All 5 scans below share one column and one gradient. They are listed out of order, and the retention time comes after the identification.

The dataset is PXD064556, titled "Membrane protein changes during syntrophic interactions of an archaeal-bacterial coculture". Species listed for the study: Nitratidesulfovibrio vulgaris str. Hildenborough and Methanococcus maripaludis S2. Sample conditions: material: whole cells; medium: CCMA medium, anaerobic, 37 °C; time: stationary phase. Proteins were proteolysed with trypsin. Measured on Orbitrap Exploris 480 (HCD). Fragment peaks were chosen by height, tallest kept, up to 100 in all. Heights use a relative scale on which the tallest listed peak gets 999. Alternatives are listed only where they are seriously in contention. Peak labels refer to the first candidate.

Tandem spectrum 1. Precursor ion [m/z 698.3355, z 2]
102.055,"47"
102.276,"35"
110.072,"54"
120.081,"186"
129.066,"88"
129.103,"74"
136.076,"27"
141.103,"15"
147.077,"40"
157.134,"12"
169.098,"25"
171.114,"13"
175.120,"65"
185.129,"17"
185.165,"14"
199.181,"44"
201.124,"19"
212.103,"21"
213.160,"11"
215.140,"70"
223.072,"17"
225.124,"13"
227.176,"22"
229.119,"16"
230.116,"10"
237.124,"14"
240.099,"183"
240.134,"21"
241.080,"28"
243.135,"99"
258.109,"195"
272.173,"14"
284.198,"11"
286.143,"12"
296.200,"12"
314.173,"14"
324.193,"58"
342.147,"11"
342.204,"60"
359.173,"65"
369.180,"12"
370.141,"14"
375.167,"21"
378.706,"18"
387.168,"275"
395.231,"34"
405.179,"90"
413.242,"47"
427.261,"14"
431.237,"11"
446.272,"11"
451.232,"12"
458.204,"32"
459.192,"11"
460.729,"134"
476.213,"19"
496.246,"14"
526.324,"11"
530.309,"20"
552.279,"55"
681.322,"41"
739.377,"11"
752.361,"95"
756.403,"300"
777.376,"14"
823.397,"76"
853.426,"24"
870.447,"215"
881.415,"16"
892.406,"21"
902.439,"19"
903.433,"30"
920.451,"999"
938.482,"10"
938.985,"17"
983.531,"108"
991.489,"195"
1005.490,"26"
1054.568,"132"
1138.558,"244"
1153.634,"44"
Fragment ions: 175.120 -> y1+ +R, 451.232 -> y3+ +FE, 552.279 -> y4+ +T, 681.322 -> y5+ +E, 752.361 -> y6+ +A, 823.397 -> y7+ +A, 920.451 -> y8+ +P, 460.729 -> y8++, 991.489 -> y9+ +A, 496.246 -> y9++, 1138.558 -> y10+ +F, 258.109 -> b2+ +EQ, 405.179 -> b3+ +F, 476.213 -> b4+ +A, 902.439 -> y8-H2O+, 240.099 -> b2-H2O+, 241.080 -> b2-NH3+, 387.168 -> b3-H2O+, 458.204 -> b4-H2O+, 459.192 -> b4-NH3+, 102.055 -> a1+, 230.116 -> a2+, 141.103 -> int. AP-CO, 169.098 -> int. AP, 240.134 -> int. APA, 369.180 -> int. PAAE, 120.081 -> imm(F)
ID: EQFAPAAETFER
Confidence: secure
Probable co-eluting peptide: ELVALNPEVQGAR/2 at m/z 698.39, with 243.135 -> b2+, 342.204 -> b3+, 413.242 -> b4+, 431.237 -> y4+, 526.324 -> b5+, 530.309 -> y5+, 756.403 -> y7+, 870.447 -> y8+, 983.531 -> y9+, 1054.568 -> y10+, 1153.634 -> y11+
RT: 24.9 min

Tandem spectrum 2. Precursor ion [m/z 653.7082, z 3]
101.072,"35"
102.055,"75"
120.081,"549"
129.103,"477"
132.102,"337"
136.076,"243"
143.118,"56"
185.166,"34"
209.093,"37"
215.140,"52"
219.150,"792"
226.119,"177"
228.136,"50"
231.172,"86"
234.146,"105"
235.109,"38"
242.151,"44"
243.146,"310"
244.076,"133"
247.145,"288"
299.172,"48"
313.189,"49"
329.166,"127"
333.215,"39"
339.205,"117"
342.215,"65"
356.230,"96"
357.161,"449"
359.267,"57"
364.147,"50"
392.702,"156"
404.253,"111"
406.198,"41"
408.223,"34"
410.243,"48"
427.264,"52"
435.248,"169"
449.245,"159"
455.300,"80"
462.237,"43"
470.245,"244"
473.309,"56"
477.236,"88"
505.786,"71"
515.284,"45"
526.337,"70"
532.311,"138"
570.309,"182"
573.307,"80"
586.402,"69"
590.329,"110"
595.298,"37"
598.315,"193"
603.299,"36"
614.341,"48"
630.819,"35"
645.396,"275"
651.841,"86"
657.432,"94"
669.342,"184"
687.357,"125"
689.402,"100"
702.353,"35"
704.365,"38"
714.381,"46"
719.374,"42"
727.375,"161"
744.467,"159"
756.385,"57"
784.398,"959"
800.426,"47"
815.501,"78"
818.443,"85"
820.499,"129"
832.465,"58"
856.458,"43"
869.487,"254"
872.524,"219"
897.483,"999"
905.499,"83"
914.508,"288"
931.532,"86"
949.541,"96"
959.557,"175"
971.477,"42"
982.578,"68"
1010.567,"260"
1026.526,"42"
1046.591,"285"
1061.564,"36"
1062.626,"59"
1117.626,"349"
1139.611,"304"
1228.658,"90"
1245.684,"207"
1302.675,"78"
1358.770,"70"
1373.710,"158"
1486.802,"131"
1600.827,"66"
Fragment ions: 132.102 -> y1+ +I, 231.172 -> y2+ +V, 359.267 -> y3+ +K, 473.309 -> y4+ +N, 657.432 -> y6+ +AL, 820.499 -> y7+ +Y, 949.541 -> y8+ +E, 1062.626 -> y9+ +I, 727.375 -> b7+, 784.398 -> b8+ +G, 392.702 -> b8++, 897.483 -> b9+ +I, 449.245 -> b9++, 1010.567 -> b10+ +I, 505.786 -> b10++, 1139.611 -> b11+ +E, 570.309 -> b11++, 1302.675 -> b12+ +Y, 651.841 -> b12++, 1373.710 -> b13+ +A, 687.357 -> b13++, 1486.802 -> b14+ +L, 1600.827 -> b15+ +N, 914.508 -> b17++ +KV, 455.300 -> y4-H2O+, 931.532 -> y8-H2O+, 856.458 -> b16-NH3++, 905.499 -> b17-H2O++, 869.487 -> a9+, 982.578 -> a10+, 299.172 -> int. ALN, 342.215 -> int. NKV, 356.230 -> int. LNK, 406.198 -> int. IEY, 462.237 -> int. YALN, 477.236 -> int. IEYA, 102.055 -> imm(E), 136.076 -> imm(Y)
ID: LREAGAEGIIEYALNKVI
Confidence: secure
RT: 47.7 min

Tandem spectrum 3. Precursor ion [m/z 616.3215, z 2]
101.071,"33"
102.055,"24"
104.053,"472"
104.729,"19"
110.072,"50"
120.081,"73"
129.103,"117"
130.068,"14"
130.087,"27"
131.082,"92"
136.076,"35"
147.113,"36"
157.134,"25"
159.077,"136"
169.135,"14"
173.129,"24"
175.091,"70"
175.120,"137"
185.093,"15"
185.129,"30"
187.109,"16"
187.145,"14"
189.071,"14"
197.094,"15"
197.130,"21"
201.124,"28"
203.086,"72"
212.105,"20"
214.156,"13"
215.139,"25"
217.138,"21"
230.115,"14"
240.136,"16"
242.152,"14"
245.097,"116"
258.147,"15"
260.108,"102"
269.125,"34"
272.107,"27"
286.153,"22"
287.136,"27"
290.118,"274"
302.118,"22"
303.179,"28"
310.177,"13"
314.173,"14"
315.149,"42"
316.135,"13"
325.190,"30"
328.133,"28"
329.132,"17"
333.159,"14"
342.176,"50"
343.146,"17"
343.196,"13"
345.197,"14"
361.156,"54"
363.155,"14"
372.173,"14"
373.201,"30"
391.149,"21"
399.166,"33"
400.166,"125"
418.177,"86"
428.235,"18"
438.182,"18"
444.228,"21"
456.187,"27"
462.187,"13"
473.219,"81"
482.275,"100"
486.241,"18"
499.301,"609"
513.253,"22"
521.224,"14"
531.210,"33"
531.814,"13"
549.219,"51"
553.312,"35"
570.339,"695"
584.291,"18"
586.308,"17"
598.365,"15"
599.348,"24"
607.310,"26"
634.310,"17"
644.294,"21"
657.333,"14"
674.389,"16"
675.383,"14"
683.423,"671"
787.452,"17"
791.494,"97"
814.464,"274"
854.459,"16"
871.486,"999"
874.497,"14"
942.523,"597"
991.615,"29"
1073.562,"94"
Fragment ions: 175.120 -> y1+ +R, 303.179 -> y2+ +Q, 499.301 -> y4+ +PV, 570.339 -> y5+ +A, 683.423 -> y6+ +L, 814.464 -> y7+ +M, 871.486 -> y8+ +G, 942.523 -> y9+ +A, 1073.562 -> y10+ +M, 159.077 -> b2+ +SA, 290.118 -> b3+ +M, 361.156 -> b4+ +A, 418.177 -> b5+ +G, 549.219 -> b6+ +M, 286.153 -> y2-NH3+, 482.275 -> y4-NH3+, 553.312 -> y5-NH3+, 854.459 -> y8-NH3+, 272.107 -> b3-H2O+, 343.146 -> b4-H2O+, 400.166 -> b5-H2O+, 531.210 -> b6-H2O+, 644.294 -> b7-H2O+, 131.082 -> a2+, 333.159 -> a4+, 521.224 -> a6+, 607.310 -> precursor-H2O++, 157.134 -> int. LA-CO, 169.135 -> int. PV-CO, 175.091 -> int. AM-CO, 185.129 -> int. LA, 189.071 -> int. GM, 197.130 -> int. PV, 203.086 -> int. AM, 260.108 -> int. MAG, 325.190 -> int. PVQ, 391.149 -> int. MAGM, 101.071 -> imm(Q), 104.053 -> imm(M)
ID: SAMAGMLAPVQR
Confidence: secure
RT: 25.2 min

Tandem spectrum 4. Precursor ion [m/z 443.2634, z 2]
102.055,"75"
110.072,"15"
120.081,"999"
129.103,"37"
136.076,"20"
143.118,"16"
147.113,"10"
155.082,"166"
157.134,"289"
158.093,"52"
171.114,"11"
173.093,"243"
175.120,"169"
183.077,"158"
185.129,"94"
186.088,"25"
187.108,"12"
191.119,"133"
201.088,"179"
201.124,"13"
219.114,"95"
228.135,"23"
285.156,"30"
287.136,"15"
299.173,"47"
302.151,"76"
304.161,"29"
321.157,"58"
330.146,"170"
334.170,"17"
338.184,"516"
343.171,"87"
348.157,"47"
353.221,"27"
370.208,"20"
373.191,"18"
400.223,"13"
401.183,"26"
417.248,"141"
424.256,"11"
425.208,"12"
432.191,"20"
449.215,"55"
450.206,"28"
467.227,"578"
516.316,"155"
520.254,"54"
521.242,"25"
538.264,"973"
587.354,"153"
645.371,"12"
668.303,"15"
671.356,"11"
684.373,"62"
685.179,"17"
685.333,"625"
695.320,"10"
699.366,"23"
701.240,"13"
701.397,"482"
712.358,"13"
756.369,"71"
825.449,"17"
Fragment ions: 175.120 -> y1+ +R, 304.161 -> y2+ +E, 417.248 -> y3+ +I, 516.316 -> y4+ +V, 587.354 -> y5+ +A, 701.397 -> y6+ +N, 185.129 -> b2+ +AL, 299.173 -> b3+ +N, 370.208 -> b4+ +A, 158.093 -> y1-NH3+, 287.136 -> y2-NH3+, 400.223 -> y3-NH3+, 684.373 -> y6-NH3+, 157.134 -> a2+, 285.156 -> int. NAV, 102.055 -> imm(E)
ID: ALNAVIER
Confidence: secure
RT: 17.0 min

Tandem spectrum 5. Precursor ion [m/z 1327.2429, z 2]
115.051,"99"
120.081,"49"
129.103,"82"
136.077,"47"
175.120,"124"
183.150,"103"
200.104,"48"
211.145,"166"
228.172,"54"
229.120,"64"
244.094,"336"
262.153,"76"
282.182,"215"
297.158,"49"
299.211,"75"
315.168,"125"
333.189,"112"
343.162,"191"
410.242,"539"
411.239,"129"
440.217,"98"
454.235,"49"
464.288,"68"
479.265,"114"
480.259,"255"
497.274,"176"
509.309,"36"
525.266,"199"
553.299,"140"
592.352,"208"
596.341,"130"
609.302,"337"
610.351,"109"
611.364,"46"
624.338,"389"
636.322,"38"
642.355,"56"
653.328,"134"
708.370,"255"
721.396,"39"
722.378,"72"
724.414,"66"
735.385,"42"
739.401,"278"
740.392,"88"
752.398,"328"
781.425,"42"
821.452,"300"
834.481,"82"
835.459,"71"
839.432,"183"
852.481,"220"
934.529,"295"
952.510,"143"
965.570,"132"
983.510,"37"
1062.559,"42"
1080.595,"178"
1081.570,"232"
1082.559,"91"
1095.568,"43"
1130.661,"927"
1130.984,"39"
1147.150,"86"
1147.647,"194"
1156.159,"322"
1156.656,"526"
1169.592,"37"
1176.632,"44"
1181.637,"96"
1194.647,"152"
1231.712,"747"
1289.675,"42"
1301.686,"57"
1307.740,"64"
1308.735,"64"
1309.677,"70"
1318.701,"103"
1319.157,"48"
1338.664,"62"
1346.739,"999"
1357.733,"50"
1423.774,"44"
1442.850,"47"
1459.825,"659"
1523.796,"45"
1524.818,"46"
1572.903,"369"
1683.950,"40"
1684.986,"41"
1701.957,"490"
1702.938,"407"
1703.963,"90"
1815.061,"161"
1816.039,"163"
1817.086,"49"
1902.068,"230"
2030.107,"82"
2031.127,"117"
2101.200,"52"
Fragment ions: 175.120 -> y1+ +R, 262.153 -> y2+ +S, 333.189 -> y3+ +A, 480.259 -> y4+ +F, 609.302 -> y5+ +E, 708.370 -> y6+ +V, 821.452 -> y7+ +L, 934.529 -> y8+ +L, 1130.661 -> y10+ +PV, 1231.712 -> y11+ +T, 1346.739 -> y12+ +D, 1459.825 -> y13+ +L, 1572.903 -> y14+ +L, 1701.957 -> y15+ +E, 1815.061 -> y16+ +I, 1902.068 -> y17+ +S, 2030.107 -> y18+ +Q, 1156.159 -> y21++ +PLA, 115.051 -> b2+ +GG, 244.094 -> b3+ +E, 343.162 -> b4+ +V, 440.217 -> b5+ +P, 553.299 -> b6+ +L, 624.338 -> b7+ +A, 752.398 -> b8+ +Q, 839.432 -> b9+ +S, 952.510 -> b10+ +I, 1081.570 -> b11+ +E, 1194.647 -> b12+ +L, 1307.740 -> b13+ +L, 1523.796 -> b15+ +DT, 1683.950 -> y15-H2O+, 1147.150 -> y21-H2O++, 1147.647 -> y21-NH3++, 1176.632 -> b12-H2O+, 315.168 -> a4+, 596.341 -> a7+, 1318.701 -> precursor-NH3++, 183.150 -> int. PL-CO, 200.104 -> int. AQ, 211.145 -> int. PL, 229.120 -> int. EV, 282.182 -> int. PLA, 410.242 -> int. PLAQ, 497.274 -> int. PLAQS, 120.081 -> imm(F), 1156.656 -> y21++ M+1, 1308.735 -> b13+ M+1, 2031.127 -> y18+ M+1
ID: GGEVPLAQSIELLDTPVLLVEFASR
Confidence: probable
RT: 56.6 min